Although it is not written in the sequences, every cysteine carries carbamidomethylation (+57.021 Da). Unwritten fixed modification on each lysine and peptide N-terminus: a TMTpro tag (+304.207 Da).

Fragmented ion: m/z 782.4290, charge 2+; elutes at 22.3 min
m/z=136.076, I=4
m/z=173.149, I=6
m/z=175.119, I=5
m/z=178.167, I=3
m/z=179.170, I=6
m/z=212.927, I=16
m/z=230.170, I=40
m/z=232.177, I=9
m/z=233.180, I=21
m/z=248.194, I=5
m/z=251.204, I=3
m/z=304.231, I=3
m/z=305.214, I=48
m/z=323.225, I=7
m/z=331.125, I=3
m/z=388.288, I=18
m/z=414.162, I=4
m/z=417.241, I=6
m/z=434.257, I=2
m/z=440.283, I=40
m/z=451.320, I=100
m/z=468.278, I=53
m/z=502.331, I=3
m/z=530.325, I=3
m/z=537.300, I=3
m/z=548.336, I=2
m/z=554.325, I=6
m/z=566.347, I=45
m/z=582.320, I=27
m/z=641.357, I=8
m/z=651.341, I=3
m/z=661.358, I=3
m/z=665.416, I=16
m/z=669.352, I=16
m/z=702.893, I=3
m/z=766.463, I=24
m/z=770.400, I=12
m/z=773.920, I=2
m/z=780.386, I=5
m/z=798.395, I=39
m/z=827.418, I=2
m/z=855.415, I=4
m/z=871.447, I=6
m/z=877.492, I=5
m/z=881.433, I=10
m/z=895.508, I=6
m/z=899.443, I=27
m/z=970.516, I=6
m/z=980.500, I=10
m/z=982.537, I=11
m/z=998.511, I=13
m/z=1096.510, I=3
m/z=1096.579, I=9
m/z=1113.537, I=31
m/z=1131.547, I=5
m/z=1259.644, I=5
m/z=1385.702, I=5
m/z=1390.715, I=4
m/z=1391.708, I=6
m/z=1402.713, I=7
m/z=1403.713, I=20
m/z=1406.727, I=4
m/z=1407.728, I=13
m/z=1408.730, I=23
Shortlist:
  YNSETVDK, 0.99
PTMs: only the fixed ones; Formula: C56[13C]14H112N12[15N]4O23; Calculated mass: 1562.8437 Da; Share of listed intensity explained: 69%; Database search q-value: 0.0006; Protein: Nardilysin (Nrdc, P47245); Observed mass: 1562.843 Da; Residues whose order the peaks leave open: none
Fragment assignments: imm(Y) (136.076), tag ion (305.214), int NSE (331.125), a1 (440.283), y1 (451.320), b1 (468.278), y2-H2O (548.336), a2 (554.325), y2 (566.347), b2 (582.320), a3 (641.357), b3-H2O (651.341), y3 (665.416), b3 (669.352), y4 (766.463), a4 (770.400), precursor-NH3++ (773.920), b4-H2O (780.386), b4 (798.395), a5 (871.447), y5-H2O (877.492), b5-H2O (881.433), y5 (895.508), b5 (899.443), a6 (970.516), b6-H2O (980.500), y6 (982.537), b6 (998.511), b7-NH3 (1096.510), y7 (1096.579), b7 (1113.537)

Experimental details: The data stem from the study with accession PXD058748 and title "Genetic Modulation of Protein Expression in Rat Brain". The material is from Rattus norvegicus. Sample conditions: material: whole brain. Protease used: trypsin. Run on Orbitrap Fusion, fragmented with HCD.